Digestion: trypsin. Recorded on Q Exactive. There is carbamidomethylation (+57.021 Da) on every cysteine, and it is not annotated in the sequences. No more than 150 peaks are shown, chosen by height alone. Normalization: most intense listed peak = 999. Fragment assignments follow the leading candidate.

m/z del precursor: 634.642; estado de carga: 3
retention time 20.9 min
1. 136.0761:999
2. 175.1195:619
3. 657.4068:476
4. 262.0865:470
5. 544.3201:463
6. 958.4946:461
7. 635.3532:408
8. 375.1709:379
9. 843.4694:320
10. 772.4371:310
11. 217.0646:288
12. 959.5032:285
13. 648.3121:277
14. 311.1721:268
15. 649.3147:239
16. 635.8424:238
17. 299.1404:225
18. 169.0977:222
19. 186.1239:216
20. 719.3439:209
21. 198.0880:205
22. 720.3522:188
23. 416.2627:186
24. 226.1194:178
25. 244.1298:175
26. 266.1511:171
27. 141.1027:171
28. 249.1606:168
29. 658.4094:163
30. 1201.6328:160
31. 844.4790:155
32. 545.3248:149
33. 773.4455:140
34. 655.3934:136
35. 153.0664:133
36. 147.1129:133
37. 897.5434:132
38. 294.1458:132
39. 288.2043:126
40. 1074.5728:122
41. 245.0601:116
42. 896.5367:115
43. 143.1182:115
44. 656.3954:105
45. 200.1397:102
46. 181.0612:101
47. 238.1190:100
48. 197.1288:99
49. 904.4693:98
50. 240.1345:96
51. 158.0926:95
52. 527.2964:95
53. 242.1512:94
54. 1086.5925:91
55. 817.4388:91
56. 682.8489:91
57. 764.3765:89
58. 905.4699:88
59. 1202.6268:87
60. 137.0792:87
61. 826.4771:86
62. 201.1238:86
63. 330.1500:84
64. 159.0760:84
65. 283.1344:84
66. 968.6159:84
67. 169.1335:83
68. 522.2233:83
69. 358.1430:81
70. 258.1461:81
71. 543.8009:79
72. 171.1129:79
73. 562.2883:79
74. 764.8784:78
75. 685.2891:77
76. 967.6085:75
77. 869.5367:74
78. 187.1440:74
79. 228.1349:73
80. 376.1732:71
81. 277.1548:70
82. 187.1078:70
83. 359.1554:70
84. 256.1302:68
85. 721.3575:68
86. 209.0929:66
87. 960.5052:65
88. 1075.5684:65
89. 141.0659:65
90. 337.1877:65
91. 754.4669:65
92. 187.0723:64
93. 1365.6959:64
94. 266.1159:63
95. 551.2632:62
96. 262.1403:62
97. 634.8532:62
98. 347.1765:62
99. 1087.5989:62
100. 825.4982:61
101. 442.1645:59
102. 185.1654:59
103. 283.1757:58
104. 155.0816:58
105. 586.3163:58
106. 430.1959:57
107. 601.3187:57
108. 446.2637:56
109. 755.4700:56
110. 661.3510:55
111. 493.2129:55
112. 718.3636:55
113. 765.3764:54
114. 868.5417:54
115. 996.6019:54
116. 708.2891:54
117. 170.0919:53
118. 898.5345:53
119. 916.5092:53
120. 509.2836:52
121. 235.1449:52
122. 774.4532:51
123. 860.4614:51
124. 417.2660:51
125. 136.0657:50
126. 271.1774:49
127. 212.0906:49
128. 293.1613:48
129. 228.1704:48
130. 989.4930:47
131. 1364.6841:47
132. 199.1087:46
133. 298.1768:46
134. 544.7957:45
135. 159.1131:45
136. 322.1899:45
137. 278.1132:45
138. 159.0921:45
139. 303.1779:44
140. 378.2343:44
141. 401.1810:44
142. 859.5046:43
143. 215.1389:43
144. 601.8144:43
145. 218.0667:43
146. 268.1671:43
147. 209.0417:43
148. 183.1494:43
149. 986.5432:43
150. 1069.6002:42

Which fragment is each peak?
immonium Y at 136.0761 | immonium Y iso1 at 137.0792 | y(1)-NH3 at 158.0926 | internal DA-CO at 159.0760 | y(1) at 175.1195 | internal DA at 187.0723 | b(2)-CH4SO at 198.0880 | internal NI-CO at 200.1397 | internal NI at 228.1349 | internal IQ at 242.1512 | internal DK at 244.1298 | b(2)-NH3 at 245.0601 | internal IY-CO at 249.1606 | b(2) at 262.0865 | y(2)-NH3 at 271.1774 | internal IY at 277.1548 | y(2) at 288.2043 | b(3)-CH4SO at 311.1721 | a(3) at 347.1765 | b(3)-NH3 at 358.1430 | internal DKD at 359.1554 | b(3) at 375.1709 | b(3) iso1 at 376.1732 | y(3) at 416.2627 | y(3) iso1 at 417.2660 | internal DKDA at 430.1959 | internal YYD at 442.1645 | internal YDKD at 522.2233 | y(4)-NH3 at 527.2964 | y(9) 2+ at 543.8009 | y(4) at 544.3201 | y(4) iso1 at 545.3248 | y(10) 2+ at 601.3187 | y(5) at 657.4068 | y(5) iso1 at 658.4094 | y(11) 2+ at 682.8489 | y(12) 2+ at 764.3765 | y(12) 2+ iso1 at 764.8784 | y(12) 2+ iso2 at 765.3764 | y(6) at 772.4371 | y(6) iso1 at 773.4455 | y(6) iso2 at 774.4532 | y(7) at 843.4694 | y(7) iso1 at 844.4790 | y(8) at 958.4946 | y(8) iso1 at 959.5032 | y(8) iso2 at 960.5052 | y(9) at 1086.5925 | y(9) iso1 at 1087.5989 | y(10) at 1201.6328 | y(10) iso1 at 1202.6268 | y(11) at 1364.6841 | y(11) iso1 at 1365.6959

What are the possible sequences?
M(+15.99)NIYYDKDADIQQIR
Probability: 99%